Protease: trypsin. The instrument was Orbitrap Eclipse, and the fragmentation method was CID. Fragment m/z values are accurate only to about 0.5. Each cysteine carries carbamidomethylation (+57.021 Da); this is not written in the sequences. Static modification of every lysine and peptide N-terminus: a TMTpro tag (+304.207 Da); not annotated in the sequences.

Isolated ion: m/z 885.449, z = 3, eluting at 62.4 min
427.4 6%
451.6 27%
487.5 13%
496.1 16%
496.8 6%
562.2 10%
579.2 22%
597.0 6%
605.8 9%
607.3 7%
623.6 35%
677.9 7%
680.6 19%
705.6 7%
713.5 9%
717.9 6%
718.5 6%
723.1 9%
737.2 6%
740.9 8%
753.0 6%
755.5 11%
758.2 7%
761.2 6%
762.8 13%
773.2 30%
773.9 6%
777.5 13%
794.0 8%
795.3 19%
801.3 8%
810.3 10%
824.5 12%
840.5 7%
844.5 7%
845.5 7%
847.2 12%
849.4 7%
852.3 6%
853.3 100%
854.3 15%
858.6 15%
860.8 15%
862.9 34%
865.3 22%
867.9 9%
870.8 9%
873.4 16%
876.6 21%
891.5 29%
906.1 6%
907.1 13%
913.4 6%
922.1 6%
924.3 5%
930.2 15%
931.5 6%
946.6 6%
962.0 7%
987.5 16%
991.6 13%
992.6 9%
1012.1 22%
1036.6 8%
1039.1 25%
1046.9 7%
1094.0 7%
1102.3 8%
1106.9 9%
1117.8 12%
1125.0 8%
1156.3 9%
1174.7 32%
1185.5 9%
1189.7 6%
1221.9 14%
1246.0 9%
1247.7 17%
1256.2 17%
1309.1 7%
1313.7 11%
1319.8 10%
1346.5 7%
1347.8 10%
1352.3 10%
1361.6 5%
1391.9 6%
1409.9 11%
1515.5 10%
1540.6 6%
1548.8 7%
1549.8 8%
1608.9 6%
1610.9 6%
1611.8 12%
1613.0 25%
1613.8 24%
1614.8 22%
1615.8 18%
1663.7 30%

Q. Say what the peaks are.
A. y2 at 579.2 | y3 at 680.6 | y4 at 795.3 | y6 at 991.6 | y10 at 1409.9 | y10²⁺ at 705.6 | y11²⁺ at 740.9 | y17²⁺ at 1046.9 | b2 at 562.2 | b5 at 891.5 | b8 at 1174.7 | b9²⁺ at 623.6 | b10 at 1346.5 | b12 at 1548.8 | b13 at 1663.7 | y4-H2O at 777.5 | b5-H2O or y14-H2O²⁺ at 873.4 | y6 isotope at 992.6 | b12 isotope at 1549.8

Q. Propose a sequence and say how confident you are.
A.
#1 EQSLEPDAATSDDPVDTQK - 99%

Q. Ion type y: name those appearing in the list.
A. y2, y3, y4, y6, y10, y11 and y17.

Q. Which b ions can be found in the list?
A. b2, b5, b8, b9, b10, b12 and b13.